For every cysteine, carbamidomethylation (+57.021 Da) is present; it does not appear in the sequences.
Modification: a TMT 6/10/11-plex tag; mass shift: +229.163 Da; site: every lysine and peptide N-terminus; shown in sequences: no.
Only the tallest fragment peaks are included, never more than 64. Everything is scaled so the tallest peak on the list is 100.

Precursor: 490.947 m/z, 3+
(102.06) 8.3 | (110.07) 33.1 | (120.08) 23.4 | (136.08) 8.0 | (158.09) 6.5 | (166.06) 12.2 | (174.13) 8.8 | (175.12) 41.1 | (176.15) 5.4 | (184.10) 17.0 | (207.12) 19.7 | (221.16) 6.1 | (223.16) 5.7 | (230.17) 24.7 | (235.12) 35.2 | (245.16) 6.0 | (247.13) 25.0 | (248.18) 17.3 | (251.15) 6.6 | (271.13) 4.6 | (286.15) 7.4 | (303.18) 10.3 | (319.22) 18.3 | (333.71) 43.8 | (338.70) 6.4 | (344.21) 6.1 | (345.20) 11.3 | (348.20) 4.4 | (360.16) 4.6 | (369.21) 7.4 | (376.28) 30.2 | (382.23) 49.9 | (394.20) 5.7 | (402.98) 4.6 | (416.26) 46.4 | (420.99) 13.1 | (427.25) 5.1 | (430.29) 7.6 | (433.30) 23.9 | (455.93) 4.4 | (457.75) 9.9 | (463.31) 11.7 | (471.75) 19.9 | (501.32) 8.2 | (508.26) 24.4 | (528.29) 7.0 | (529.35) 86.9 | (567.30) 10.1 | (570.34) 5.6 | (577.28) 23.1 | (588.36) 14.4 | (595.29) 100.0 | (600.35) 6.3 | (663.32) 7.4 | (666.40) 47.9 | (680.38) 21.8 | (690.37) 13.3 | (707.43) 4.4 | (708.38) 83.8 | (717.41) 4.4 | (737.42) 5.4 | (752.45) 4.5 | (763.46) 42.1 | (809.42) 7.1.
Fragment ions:
* 175.12 = y1 +R
* 303.18 = y2 +Q
* 416.26 = y3 +L
* 529.35 = y4 +L
* 666.40 = y5 +H
* 333.71 = y5^2+
* 763.46 = y6 +P
* 382.23 = y6^2+
* 345.20 = b1 +D
* 508.26 = b2 +Y
* 595.29 = b3 +S
* 708.38 = b4 +L
* 471.75 = b6^2+ +PH
* 528.29 = b7^2+ +L
* 158.09 = y1-NH3
* 286.15 = y2-NH3
* 577.28 = b3-H2O
* 690.37 = b4-H2O
* 567.30 = a3
* 680.38 = a4
* 207.12 = internal PH-CO
* 223.16 = internal HL-CO
* 235.12 = internal PH
* 251.15 = internal HL
* 348.20 = internal LPH
* 110.07 = imm(H)
* 136.08 = imm(Y)
* 230.17 = cleaved tag
Top hit: DYSLPHLLQR
How sure: very strong
Mods: only the fixed ones
Theoretical neutral mass: 1469.8194 Da
Matched intensity: 70%
Precursor neutral mass: 1469.819 Da
Residues the ladder does not order: none

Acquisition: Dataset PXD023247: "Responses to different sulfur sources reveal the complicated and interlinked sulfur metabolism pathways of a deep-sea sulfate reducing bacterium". The sample is from Oceanidesulfovibrio marinus. Conditions of this sample: run type: fraction series; strain: CS1; material: cells. Proteins were cut into peptides with trypsin. Spectra were acquired by HCD fragmentation; the instrument was Q Exactive Plus.